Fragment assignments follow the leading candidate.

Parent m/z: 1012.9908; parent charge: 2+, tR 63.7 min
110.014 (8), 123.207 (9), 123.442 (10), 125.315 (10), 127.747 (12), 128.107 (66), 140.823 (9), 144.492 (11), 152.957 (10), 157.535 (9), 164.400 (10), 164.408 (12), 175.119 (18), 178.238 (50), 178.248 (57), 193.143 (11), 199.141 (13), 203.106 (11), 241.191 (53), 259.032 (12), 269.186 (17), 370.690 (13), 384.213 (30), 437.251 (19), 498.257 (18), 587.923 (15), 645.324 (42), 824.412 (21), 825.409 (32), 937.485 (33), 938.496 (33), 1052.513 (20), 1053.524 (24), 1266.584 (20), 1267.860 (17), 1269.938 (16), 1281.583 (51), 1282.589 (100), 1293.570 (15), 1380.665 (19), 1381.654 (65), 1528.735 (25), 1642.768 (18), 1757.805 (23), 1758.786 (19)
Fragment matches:
175.119: y(1)
437.251: y(3)
824.412: y(6)
937.485: y(7)
1052.513: y(8)
1281.583: y(10)
1380.665: y(11)
269.186: b(2)
384.213: b(3)
498.257: b(4)
645.324: b(5)
128.107: a(1)
241.191: a(2)
938.496: y(7) iso1
1053.524: y(8) iso1
Call: [+42.0106]-LIDNFVNDDLSNWYVR
Probability: 85%
Error: +1.5 ppm; Explained intensity: 42%; Cleavages seen: 10 of 15; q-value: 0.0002; Source protein: Isoleucine--tRNA ligase (ileS, A0AAD1BKA8); Protein positions: 896-911; Order not shown by the fragments: L1-I2, N7-D8, S11-W13, Y14-V15

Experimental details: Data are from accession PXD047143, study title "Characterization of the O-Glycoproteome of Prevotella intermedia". The sample analysed here came from Prevotella intermedia ATCC 25611 = DSM 20706. Sample details: strain: ATCC 25611. Proteins were proteolysed with trypsin. Fragmentation: HCD; instrument: Orbitrap Fusion Lumos.